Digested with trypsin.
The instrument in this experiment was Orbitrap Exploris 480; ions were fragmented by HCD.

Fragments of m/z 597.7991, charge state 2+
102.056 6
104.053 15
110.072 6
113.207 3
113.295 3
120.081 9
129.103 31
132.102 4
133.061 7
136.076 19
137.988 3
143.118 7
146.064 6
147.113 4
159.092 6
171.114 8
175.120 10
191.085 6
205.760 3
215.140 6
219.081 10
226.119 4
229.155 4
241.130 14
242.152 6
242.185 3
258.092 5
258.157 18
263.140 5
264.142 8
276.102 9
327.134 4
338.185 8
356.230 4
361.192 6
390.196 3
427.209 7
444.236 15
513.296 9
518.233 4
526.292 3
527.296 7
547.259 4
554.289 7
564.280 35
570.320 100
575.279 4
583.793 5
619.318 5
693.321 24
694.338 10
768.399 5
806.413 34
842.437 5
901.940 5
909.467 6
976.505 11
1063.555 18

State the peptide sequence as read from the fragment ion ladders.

The precursor's neutral mass is 1193.584 Da, given m/z 597.7991 and charge 2+.

y series, reading in from the C-terminus, initial value water plus a proton (19.018):
y1 175.120: +156.102 = R
y2 338.185: +163.065 = Y
y4 564.280: +226.095 = a gap consistent with E + P
y5 693.321: +129.041 = E
y6 806.413: +113.092 = L/I
y8 976.505: +170.092 = a gap consistent with A + V, or G + L/I
y9 1063.555: +87.050 = S
From the final y ion to the whole peptide (MH+): 131.04 = M

b ions, from the N-terminus, starting at a proton (1.007):
b2 219.081: +218.074 = a gap consistent with A + M(+15.99), or M + S
b3 276.102: +57.021 = G

Between the cleavages of b 276.102 and y 806.413, by the precursor mass: 113.08 = L/I

That gives MSGLLE[226.095 Da]YR; these steps do not settle the rest. L stands for leucine or isoleucine, which have the same mass.

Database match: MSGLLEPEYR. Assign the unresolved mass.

Gap 226.095 -> PE (226.095)
Calculated mass 1193.575 Da; observed 1193.584 Da.

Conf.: very high
What each peak is: 175.12 (y1); 338.19 (y2); 564.28 (y4); 693.32 (y5); 806.41 (y6); 976.51 (y8); 1063.56 (y9); 219.08 (b2); 276.10 (b3); 547.26 (y4-NH3); 258.09 (b3-H2O); 191.09 (a2); 102.06 (imm. E); 104.05 (imm. M); 136.08 (imm. Y)